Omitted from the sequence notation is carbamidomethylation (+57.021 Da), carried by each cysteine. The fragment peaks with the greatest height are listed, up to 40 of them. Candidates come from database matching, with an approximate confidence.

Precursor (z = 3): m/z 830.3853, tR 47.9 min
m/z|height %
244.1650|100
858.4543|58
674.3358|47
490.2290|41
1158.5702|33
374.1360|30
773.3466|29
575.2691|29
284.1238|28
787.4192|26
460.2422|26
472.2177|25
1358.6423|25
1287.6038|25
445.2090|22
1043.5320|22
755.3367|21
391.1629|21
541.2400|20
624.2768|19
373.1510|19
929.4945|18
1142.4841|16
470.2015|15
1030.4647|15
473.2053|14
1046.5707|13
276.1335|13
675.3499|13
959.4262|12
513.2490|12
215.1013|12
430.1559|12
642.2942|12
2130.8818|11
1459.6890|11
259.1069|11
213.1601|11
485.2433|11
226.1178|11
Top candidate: QFDVPADWATAEDNAAIVDTDPK (confidence 0.99)
Molecular formula: C109H161N27O40; Precursor mass error: -2.1 ppm; Matched intensity: 85%; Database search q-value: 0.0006; Protein: Pyruvate:ferredoxin oxidoreductase (nifJ, E6MEU9); Residues: 620-642; Protein's organism: Pseudoramibacter alactolyticus; Measured neutral mass: 2488.134 Da; Order not fixed by the main ion series: Q1-F2, P5-D7, T20-D21, P22-K23
Fragment matches:
y2 244.1650
y8 858.4543
y6 674.3358
b4 490.2290
y11 1158.5702
b3-NH3 374.1360
b7 773.3466
y5 575.2691
int(PAD) 284.1238
y7 787.4192
y4 460.2422
b4-H2O 472.2177
y13 1358.6423
y12 1287.6038
y10 1043.5320
b7-H2O 755.3367
b3 391.1629
int(PADWA) 541.2400
b3-H2O 373.1510
y9 929.4945
int(PADW) 470.2015
b9 1030.4647
b4-NH3 473.2053
b2 276.1335
b8 959.4262
int(DV) 215.1013
int(AEDN) 430.1559
y14 1459.6890
b2-NH3 259.1069
int(IV) 213.1601

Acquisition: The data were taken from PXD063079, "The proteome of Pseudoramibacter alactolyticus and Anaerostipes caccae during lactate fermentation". The study's record names Anaerostipes caccae and Pseudoramibacter alactolyticus. Mid-exponential cell pellets lysed by bead beating in deoxycholate/B-PER, TCA precipitation, reduction/alkylation, trypsin digestion, C18 tip cleanup; label-free nanoLC-MS/MS on Q Exactive, C18, positive mode, Top10 DDA. Sample details: material: cells; time: mid-exponential phase. Enzyme: trypsin. Measured on Q Exactive (HCD).